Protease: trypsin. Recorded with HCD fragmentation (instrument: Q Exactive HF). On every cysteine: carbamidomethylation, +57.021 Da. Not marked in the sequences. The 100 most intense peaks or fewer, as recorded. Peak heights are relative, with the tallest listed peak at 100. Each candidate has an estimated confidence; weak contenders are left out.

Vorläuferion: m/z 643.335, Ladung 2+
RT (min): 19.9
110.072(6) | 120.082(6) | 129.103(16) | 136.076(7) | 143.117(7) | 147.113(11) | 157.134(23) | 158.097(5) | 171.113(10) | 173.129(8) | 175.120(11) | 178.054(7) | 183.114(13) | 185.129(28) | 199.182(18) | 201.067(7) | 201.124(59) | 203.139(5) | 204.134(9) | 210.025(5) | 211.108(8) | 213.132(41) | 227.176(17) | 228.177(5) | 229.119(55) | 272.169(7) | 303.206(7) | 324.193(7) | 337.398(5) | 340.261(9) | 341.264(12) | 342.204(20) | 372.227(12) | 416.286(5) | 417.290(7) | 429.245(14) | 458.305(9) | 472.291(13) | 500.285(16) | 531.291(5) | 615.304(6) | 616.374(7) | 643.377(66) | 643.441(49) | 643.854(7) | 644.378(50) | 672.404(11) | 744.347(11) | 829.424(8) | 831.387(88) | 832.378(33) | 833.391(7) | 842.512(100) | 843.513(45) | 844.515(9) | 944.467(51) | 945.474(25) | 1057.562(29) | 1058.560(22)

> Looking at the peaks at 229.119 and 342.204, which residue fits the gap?
The separation is 113.085, consistent with leucine or isoleucine (L/I) at residue mass 113.084.

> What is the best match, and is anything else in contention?
EVIISEDAGPQK
Conf.: 99%
Lower-ranked matches: none

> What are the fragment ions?
129.10 (y1-H2O); 147.11 (y1); 199.18 (int(II-CO)); 201.12 (a2); 211.11 (b2-H2O); 227.18 (int(II)); 228.18 (int(II) M+1); 229.12 (b2); 324.19 (b3-H2O); 342.20 (b3); 372.23 (y3); 429.25 (y4); 500.29 (y5); 615.30 (y6); 744.35 (y7); 831.39 (y8); 944.47 (y9); 945.47 (y9 M+1); 1057.56 (y10); 1058.56 (y10 M+1)

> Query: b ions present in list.
b2 and b3.

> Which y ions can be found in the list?
y1, y3, y4, y5, y6, y7, y8, y9 and y10.

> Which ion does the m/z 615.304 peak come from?
Identity of m/z 615.304: y6 - the last 6 residues (DAGPQK), charge 1+.